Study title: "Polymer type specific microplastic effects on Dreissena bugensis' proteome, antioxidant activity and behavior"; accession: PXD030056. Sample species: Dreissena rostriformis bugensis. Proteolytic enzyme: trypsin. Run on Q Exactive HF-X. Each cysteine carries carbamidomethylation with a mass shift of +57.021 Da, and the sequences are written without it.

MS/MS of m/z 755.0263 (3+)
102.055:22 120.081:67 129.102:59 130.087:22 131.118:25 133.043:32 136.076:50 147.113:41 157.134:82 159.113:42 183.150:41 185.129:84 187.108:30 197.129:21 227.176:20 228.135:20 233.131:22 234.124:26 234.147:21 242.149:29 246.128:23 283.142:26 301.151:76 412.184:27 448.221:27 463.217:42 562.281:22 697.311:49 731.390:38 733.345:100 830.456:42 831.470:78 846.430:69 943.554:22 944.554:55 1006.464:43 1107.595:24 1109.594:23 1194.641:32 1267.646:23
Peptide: SVNFPANELGDICIGNVNDSK, probability 99%
PTMs: only the fixed ones
Formula: C95H151N27O35S
Calculated monoisotopic mass: 2262.0587 Da
Precursor mass error: -0.7 ppm
Bond coverage: 10 of 20
Measured neutral mass: 2262.057 Da
Residues the ladder does not order: S1-V2, P5-I12, G15-N16, N18-D19
Annotated peaks:
- y1 +K, 147.11
- y2 +S, 234.15
- y4 +ND, 463.22
- y5 +V, 562.28
- y7 +GN, 733.35
- y8 +I, 846.43
- y9 +C, 1006.46
- b2 +SV, 187.11
- b3 +N, 301.15
- b4 +F, 448.22
- y1-H2O, 129.10
- y1-NH3, 130.09
- b3-H2O, 283.14
- a2, 159.11
- int PANE, 412.18
- imm. E, 102.06
- imm. F, 120.08
- imm. C(cam), 133.04